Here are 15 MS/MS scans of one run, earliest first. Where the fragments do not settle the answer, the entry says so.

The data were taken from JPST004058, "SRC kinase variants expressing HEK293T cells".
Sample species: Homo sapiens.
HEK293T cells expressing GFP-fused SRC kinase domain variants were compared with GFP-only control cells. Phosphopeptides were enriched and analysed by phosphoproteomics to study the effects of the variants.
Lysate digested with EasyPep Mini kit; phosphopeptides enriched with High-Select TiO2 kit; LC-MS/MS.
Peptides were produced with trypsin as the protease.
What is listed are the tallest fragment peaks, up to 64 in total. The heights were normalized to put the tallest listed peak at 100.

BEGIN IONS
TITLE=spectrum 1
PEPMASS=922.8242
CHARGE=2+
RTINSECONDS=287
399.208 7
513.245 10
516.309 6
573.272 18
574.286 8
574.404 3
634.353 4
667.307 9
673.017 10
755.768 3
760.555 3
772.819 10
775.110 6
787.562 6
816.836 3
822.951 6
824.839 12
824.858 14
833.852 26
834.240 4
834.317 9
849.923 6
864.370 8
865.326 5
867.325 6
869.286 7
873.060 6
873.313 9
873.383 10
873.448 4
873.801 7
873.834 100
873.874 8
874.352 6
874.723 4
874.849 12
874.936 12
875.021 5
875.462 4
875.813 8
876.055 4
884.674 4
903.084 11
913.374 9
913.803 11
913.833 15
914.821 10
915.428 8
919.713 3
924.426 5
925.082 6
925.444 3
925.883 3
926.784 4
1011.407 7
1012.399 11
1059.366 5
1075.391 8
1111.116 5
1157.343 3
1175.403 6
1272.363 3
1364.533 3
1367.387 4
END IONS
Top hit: S(ph)RES(ph)VDS(ph)RDSSHSR
Chance of being right: 40%
Lower-ranked matches: none of these, 60%
Peak assignments: y3 (399.208), y5 (573.272), b6 (834.240), precursor-H3PO4^2 (873.834), precursor-H2O^2 (913.803), y8 (1011.407), b8-H3PO4 (1059.366), b8 (1157.343), b9 (1272.363)

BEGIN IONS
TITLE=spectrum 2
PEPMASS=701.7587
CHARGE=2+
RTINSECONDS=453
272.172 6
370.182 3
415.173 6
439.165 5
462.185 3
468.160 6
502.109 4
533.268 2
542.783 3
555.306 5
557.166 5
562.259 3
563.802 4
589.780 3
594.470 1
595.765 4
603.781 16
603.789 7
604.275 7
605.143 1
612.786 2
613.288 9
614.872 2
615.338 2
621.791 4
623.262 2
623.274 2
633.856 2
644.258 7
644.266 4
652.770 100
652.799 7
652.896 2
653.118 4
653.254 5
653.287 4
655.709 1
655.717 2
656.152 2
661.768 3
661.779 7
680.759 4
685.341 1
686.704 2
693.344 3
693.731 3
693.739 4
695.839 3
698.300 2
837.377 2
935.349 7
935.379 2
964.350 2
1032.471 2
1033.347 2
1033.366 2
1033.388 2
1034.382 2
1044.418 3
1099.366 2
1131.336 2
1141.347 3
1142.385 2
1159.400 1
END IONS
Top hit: no reliable match

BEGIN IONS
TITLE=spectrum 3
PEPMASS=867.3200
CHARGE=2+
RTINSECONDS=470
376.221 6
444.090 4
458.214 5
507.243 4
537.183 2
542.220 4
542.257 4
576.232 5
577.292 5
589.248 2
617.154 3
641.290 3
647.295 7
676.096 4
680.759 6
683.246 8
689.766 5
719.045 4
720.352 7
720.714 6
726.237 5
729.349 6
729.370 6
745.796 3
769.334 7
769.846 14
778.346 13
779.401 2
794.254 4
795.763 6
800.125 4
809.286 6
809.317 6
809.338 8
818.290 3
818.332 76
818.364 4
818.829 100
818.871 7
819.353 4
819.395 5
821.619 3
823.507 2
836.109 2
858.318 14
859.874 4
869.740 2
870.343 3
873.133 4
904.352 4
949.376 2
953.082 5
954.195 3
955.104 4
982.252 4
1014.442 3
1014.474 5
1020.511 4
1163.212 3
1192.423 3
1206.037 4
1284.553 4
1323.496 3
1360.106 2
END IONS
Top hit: S(ph)RSGS(ph)QGRTDS(ph)VEK
Chance of being right: 25%
Lower-ranked matches: S(ph)RSGSQGRT(ph)DS(ph)VEK, 15%; SRS(ph)GS(ph)QGRTDS(ph)VEK, 10%; SRS(ph)GSQGRT(ph)DS(ph)VEK, 5%; none of these, 45%
The site of the modification is ambiguous.
Peak assignments (first sequence): b5-H3PO4 (537.183), y4 (542.220), b5-H2O (617.154), b12-H3PO4^2 (680.759), b13^2 (794.254), precursor-H3PO4^2 (818.332), precursor-H3PO4^2 M+1 (818.829), precursor-H2O^2 (858.318), b10 (1192.423), y11 (1323.496)

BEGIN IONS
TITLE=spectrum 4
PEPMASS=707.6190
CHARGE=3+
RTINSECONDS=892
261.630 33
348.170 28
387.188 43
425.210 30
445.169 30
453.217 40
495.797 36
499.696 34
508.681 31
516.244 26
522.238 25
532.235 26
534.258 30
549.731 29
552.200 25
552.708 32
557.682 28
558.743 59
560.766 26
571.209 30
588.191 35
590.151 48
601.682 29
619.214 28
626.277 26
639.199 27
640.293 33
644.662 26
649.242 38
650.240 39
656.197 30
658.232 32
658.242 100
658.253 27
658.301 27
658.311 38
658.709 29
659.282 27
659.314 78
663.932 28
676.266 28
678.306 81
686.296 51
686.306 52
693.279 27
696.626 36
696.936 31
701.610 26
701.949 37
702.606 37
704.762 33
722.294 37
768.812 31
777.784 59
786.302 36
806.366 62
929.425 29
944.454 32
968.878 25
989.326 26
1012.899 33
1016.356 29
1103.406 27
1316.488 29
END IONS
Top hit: PSTTYQQPDSSY(ph)GAC(cam)GGHK
Chance of being right: 85%
Lower-ranked matches: none of these, 15%
Elemental formula: C85H126N25O35PS
Peak assignments: b4 (387.188), y9^2 (508.681), b5-H2O (532.235), y10^2 (552.200), y12-H2O^2 (649.242), y12^2 (658.242), b6 (678.306), y7 (686.306), precursor-H2O^3 (701.610), precursor-NH3^3 (701.949), y14-NH3^2 (777.784), y14^2 (786.302), b7 (806.366), y17^2 (968.878), y9 (1016.356), y10 (1103.406)

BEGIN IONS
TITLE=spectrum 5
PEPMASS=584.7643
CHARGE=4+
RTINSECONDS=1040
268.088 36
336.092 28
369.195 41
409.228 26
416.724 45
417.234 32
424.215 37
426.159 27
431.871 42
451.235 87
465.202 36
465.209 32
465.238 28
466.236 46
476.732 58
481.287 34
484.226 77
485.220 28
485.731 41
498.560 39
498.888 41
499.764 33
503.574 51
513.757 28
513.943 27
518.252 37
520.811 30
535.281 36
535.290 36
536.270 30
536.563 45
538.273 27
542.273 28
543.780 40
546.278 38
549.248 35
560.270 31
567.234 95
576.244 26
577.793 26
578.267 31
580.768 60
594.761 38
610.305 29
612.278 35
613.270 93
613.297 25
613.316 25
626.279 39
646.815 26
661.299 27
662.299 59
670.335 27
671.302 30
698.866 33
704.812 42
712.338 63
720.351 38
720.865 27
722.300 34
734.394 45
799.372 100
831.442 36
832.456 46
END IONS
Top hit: RNSRTEEPT(ph)VASESVEN(deam)GHR
Chance of being right: 25%
Lower-ranked matches: none of these, 75%
Peak assignments: y3 (369.195), b8-H2O^2 (476.732), y4 (484.226), b8^2 (485.731), precursor-H3PO4^4 (560.270), b9-H2O^2 (567.234), b9^2 (576.244), y5 (613.270), b11^2 (661.299), b12^2 (704.812), y6 (712.338), b13-H3PO4^2 (720.351), y7 (799.372)

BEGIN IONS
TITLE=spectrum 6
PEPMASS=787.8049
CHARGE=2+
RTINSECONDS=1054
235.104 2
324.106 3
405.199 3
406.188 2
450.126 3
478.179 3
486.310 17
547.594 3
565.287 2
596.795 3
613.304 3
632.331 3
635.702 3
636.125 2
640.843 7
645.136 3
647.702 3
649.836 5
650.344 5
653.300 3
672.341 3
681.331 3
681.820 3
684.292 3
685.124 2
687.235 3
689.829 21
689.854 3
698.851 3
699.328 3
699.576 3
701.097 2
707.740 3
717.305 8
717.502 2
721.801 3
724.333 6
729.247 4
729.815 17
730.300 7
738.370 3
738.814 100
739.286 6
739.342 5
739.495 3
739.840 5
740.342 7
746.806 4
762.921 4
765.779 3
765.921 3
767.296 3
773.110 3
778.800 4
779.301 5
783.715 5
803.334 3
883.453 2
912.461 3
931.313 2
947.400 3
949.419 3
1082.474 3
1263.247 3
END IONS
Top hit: RS(ph)AT(ph)STSAS(ph)PTLR
Chance of being right: 15%
Lower-ranked matches: RS(ph)ATSTS(ph)AS(ph)PTLR, 10%; RS(ph)ATS(ph)TSAS(ph)PTLR, 5%; none of these, 70%
The site of the modification is ambiguous.
Peak assignments (first sequence): b2 (324.106), y7^2 (406.188), b4-H3PO4 (478.179), y5 (653.300), y6 (724.333), precursor-H3PO4^2 (738.814), precursor-H2O^2 (778.800), precursor-H2O^2 M+1 (779.301)

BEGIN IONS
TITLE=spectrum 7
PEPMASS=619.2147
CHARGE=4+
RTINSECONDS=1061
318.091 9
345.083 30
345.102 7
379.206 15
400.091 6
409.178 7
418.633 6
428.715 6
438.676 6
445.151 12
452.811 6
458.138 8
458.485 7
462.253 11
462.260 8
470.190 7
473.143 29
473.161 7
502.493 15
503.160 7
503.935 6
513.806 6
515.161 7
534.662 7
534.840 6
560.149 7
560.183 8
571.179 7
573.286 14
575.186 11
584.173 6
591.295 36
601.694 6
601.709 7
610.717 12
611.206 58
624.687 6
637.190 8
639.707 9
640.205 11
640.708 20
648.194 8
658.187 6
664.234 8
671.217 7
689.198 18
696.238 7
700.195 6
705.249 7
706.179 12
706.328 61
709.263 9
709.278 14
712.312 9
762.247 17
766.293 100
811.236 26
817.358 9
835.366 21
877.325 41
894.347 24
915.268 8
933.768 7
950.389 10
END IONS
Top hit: no reliable match

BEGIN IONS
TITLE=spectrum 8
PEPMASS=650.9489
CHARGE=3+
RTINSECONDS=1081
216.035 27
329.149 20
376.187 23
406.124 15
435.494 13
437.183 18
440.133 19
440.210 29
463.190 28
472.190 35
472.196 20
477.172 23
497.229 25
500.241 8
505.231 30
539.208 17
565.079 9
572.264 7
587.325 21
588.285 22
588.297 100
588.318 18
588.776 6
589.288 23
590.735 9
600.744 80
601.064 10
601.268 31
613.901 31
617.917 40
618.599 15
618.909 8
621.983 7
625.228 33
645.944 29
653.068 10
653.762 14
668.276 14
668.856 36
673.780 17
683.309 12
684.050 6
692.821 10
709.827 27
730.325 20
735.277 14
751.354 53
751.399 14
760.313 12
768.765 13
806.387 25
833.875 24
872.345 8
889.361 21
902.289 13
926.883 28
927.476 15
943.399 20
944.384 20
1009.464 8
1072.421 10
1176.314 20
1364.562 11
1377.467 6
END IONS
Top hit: VY(ph)SHPAHAEQYPGGMAR
Chance of being right: 85%
Lower-ranked matches: none of these, 15%
Elemental formula: C82H120N25O27PS
Peak assignments: y7^2 (376.187), y8^2 (440.210), b8-H2O^2 (463.190), b8^2 (472.196), y6 (588.297), b10^2 (600.744), y13^2 (692.821), b6 (735.277), y7 (751.354), b7 (872.345), b8 (943.399), b9 (1072.421)

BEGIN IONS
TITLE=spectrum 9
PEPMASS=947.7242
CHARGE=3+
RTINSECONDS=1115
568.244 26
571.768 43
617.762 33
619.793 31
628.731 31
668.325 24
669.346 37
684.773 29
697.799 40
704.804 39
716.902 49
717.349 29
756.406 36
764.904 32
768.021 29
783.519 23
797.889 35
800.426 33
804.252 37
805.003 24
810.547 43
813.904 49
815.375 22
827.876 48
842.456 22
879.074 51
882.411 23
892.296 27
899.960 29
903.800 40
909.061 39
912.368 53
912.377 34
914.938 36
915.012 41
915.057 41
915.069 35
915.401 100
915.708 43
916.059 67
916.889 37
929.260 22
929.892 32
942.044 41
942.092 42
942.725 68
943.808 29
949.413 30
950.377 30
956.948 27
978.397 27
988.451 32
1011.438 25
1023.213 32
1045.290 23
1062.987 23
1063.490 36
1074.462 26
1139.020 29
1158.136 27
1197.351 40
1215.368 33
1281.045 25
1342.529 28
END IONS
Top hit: S(ph)HSGTS(ph)PDNTAPPPPPPRPQPS(ph)HSR
Chance of being right: 35%
Lower-ranked matches: S(ph)HSGTS(ph)PDNTAPPPPPPRPQPSHS(ph)R, 25%; S(ph)HS(ph)GTSPDNTAPPPPPPRPQPS(ph)HSR, 5%; S(ph)HS(ph)GTSPDNTAPPPPPPRPQPSHS(ph)R, 5%; none of these, 30%
The site of the modification is ambiguous.
Peak assignments (first sequence): y10^2 (619.793), y11^2 (668.325), y14-H3PO4^2 (764.904), y15-H3PO4^2 (800.426), y14^2 (813.904), precursor-H3PO4^3 (915.069), precursor-H3PO4^3 M+1 (915.401), b8 (929.260), precursor-NH3^3 (942.044), y17^2 (956.948), y19^2 (1062.987), y19^2 M+1 (1063.490), b11-H2O (1197.351), b11 (1215.368)

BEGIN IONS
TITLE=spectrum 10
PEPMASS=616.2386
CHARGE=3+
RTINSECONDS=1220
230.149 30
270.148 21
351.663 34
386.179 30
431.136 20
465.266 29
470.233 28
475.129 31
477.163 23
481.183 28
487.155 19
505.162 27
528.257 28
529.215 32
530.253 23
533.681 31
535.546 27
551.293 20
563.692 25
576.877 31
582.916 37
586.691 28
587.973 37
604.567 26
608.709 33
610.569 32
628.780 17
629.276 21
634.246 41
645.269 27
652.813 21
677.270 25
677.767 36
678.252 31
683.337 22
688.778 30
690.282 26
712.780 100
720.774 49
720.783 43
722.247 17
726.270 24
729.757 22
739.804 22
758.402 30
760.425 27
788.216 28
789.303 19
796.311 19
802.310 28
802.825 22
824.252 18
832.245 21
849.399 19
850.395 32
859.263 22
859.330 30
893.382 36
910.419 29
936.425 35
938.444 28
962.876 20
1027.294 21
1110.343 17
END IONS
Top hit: ENYSSY(ph)SSFSSPHM(ox)K
Chance of being right: 85%
Lower-ranked matches: ENYSS(ph)YSSFSSPHM(ox)K, 5%
The site of the modification is ambiguous.
Elemental formula: C76H108N19O31PS
Peak assignments (first sequence): y2-CH4SO (230.149), y6^2 (351.663), b4-NH3 (477.163), y4 (528.257), y5-CH4SO (551.293), precursor-NH3^3 (610.569), y11^2 (677.270), y11^2 M+1 (677.767), y12-CH4SO^2 (688.778), y12^2 (720.783), y13^2 (802.310), b6 (824.252), y7 (849.399), y14^2 (859.330), y8 (936.425)

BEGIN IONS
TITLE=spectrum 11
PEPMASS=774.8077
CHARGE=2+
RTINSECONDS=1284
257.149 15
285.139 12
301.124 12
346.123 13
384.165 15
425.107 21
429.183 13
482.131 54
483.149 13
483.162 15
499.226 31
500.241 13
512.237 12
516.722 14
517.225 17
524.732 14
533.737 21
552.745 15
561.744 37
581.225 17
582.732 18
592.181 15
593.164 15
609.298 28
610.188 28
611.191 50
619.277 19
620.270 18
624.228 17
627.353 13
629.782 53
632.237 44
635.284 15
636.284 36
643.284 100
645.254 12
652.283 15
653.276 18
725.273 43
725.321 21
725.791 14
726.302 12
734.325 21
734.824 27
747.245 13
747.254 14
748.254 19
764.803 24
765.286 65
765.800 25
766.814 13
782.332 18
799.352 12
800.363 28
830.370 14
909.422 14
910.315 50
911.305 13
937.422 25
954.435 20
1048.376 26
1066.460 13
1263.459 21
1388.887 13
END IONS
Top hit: no peptide assigned

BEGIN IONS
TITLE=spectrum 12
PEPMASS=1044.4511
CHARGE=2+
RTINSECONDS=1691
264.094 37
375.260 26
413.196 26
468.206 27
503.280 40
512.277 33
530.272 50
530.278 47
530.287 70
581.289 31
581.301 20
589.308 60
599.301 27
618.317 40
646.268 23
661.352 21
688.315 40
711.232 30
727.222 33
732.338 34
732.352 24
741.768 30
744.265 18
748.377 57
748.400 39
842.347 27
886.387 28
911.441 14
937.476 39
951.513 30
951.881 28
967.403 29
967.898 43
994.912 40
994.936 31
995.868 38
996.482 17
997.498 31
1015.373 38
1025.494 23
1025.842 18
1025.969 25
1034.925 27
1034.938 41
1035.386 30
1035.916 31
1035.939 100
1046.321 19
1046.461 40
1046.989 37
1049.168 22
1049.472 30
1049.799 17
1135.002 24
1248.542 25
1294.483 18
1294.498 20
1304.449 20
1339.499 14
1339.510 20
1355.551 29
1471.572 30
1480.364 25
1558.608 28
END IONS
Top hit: VDTTLSDSY(ph)NYSGTENLK isolated at M+1
Chance of being right: 80%
Lower-ranked matches: none of these, 20%
Peak assignments: y4 (503.280), b5-H2O (512.277), b5 (530.278), b6-H2O (599.301), y6 (661.352), b7 (732.338), y7 (748.377), y15^2 (886.387), y8 (911.441), y9 (1025.494), precursor-H2O^2 (1034.938), b11 (1339.510), y11 (1355.551)

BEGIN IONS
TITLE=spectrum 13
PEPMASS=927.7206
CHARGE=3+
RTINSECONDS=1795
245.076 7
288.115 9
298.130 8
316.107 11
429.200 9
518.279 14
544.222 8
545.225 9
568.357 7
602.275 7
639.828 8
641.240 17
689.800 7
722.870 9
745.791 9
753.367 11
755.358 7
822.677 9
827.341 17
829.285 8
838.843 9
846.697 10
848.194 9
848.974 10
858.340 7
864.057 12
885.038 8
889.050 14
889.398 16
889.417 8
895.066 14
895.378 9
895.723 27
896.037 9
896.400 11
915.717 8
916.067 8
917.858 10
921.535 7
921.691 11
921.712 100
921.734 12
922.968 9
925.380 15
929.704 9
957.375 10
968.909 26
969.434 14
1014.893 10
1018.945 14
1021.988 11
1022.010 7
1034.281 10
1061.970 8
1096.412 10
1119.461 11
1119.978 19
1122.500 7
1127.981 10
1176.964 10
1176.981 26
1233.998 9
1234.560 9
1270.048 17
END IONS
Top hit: EDALDDSVSSSS(ph)VHAS(ph)PLASS(ph)PVRK
Chance of being right: 25%
Lower-ranked matches: EDALDDSVSS(ph)SSVHAS(ph)PLASS(ph)PVRK, 15%; EDALDDSVSSS(ph)SVHAS(ph)PLASS(ph)PVRK, 15%; EDALDDSVSSSSVHAS(ph)PLAS(ph)S(ph)PVRK, 5%; none of these, 40%
The site of the modification is ambiguous.
Peak assignments (first sequence): b2 (245.076), a3 (288.115), b4 (429.200), b5 (544.222), y5-H3PO4 (568.357), b6-H2O (641.240), y6 (753.367), b8-H2O (827.341), precursor-H3PO4^3 (895.066), precursor-H2O^3 (921.712), y16^2 (925.380), y17^2 (968.909), y18-H3PO4^2 (969.434), b19^2 (1014.893), y19^2 (1061.970), y20^2 (1119.461), y21-H3PO4^2 (1127.981), y21^2 (1176.981)

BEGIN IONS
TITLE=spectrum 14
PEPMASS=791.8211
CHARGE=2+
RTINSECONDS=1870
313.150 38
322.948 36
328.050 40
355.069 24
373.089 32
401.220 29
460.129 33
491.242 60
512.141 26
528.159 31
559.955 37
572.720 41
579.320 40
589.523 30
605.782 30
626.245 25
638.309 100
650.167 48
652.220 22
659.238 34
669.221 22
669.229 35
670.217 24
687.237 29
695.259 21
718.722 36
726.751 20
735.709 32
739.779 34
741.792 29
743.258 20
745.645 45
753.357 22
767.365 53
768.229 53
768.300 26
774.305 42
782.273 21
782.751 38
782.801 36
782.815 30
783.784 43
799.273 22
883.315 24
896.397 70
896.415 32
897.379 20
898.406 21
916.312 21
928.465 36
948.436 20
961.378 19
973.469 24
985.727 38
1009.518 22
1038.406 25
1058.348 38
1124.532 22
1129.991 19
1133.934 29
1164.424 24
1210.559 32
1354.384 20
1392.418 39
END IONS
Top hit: EY(ph)SNIEEFAEGSK
Chance of being right: 85%
Lower-ranked matches: none of these, 15%
Elemental formula: C65H96N15O29P
Peak assignments: b2-H2O (355.069), y5 (491.242), y11^2 (605.782), y6 (638.309), a5 (659.238), b5-H2O (669.229), b5-NH3 (670.217), b5 (687.237), y7 (767.365), precursor-H2O^2 (782.815), y8 (896.397), y11 (1210.559)

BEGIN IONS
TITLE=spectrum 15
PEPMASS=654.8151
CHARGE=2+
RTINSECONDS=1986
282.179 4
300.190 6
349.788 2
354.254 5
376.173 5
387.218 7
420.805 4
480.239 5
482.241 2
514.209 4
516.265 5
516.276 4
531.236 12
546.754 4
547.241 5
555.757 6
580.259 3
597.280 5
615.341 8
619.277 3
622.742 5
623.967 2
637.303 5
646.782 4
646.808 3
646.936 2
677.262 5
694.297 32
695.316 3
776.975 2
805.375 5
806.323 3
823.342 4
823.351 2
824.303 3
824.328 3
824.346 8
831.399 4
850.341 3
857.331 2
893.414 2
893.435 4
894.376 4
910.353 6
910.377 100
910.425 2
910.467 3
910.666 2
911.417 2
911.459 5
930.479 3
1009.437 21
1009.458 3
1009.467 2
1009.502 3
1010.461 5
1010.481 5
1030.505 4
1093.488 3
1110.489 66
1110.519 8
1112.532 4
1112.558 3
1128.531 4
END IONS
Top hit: VVTVSEYY(ph)LR
Chance of being right: 99%
Lower-ranked matches: none in contention
Elemental formula: C57H90N13O20P
Peak assignments: b3-H2O (282.179), b3 (300.190), y3-NH3 (514.209), y3 (531.236), y8-NH3^2 (547.241), y8^2 (555.757), b6 (615.341), y4-NH3 (677.262), y4 (694.297), y5-NH3 (806.323), y5 (823.342), y6 (910.377), y7 (1009.437), y8 (1110.489)